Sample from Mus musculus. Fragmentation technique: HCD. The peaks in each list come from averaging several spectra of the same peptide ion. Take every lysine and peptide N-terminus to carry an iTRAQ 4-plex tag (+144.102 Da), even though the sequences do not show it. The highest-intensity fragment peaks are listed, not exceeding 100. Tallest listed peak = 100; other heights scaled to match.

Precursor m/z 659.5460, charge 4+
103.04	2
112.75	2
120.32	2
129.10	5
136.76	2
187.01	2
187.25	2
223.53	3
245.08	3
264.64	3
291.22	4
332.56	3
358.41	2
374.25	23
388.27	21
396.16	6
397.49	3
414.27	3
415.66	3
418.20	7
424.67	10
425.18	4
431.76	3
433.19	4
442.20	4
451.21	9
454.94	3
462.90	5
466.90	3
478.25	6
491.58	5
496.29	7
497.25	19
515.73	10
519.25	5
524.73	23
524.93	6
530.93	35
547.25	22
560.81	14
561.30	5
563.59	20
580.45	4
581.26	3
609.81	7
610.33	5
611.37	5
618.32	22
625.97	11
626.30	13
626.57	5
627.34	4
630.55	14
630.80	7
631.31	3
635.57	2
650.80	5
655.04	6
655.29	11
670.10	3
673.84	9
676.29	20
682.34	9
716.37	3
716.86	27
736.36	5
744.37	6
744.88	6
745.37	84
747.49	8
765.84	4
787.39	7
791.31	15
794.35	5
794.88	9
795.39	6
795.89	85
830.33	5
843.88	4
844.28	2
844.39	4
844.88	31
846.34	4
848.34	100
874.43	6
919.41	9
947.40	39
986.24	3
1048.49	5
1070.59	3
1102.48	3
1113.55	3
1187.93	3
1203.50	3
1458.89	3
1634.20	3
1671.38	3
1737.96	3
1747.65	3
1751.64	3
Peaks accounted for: 291.22 [y1] | 388.27 [y2] | 747.49 [y4] | 374.25 [y4(2+)] | 431.76 [y5(2+)] | 496.29 [y6(2+)] | 560.81 [y7(2+)] | 618.32 [y8(2+)] | 682.34 [y9(2+)] | 765.84 [y10(2+)] | 794.35 [y11(2+)] | 844.88 [y12(2+)] | 563.59 [y12(3+)] | 418.20 [b3] | 547.25 [b4] | 676.29 [b5] | 791.31 [b6] | 848.34 [b7] | 947.40 [b8] | 609.81 [y8-NH3(2+)] | 673.84 [y9-NH3(2+)] | 716.86 [y10-H3PO4(2+)] | 745.37 [y11-H3PO4(2+)] | 795.89 [y12-H3PO4(2+)] | 830.33 [b7-H2O] | 519.25 [a4] | 919.41 [a8] | 655.04 [precursor-H2O(4+)] | 655.29 [precursor-NH3(4+)] | 245.08 [internal ED]
Best candidate: SDAEEDGVTGS[Phospho]QDEEDSKPK (prob. 99%)
Molecular formula: C95[13C]9H168N26[15N]3O48P
Share of listed intensity explained: 62%
Backbone bonds with an ion: 16 of 19
Protein: Calnexin (Canx, P35564)
Taxon: Mus musculus
Order taken from the database: S1-A3, S17-K18